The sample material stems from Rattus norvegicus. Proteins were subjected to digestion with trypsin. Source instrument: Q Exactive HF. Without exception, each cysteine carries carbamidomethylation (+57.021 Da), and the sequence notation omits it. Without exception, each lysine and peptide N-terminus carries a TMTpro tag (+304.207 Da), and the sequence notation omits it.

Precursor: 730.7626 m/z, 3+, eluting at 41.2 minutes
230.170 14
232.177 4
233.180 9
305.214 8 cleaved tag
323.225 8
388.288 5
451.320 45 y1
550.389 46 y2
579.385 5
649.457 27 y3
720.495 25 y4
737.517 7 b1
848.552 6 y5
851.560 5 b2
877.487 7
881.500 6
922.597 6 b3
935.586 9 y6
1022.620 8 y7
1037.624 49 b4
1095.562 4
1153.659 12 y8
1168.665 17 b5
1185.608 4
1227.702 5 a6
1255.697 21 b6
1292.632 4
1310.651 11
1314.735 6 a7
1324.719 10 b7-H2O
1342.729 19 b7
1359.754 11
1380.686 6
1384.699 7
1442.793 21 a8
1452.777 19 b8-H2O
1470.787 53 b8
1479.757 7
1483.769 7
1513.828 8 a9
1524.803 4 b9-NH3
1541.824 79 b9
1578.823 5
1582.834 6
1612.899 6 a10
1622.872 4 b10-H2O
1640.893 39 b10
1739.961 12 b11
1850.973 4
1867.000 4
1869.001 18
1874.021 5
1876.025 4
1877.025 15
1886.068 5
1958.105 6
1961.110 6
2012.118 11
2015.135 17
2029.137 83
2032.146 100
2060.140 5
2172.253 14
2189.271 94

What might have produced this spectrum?
KNADMSSQAVVK (prob. 99%)

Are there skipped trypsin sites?
Cleavage was missed after K1, for a total of 1.

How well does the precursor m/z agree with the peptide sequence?
Against the calculated m/z of 730.7626, the error is 0.0 ppm.

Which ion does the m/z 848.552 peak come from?
At m/z 848.552: y5, corresponding to the last 5 residues (QAVVK), charge 1+.

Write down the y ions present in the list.
y1, y2, y3, y4, y5, y6, y7 and y8.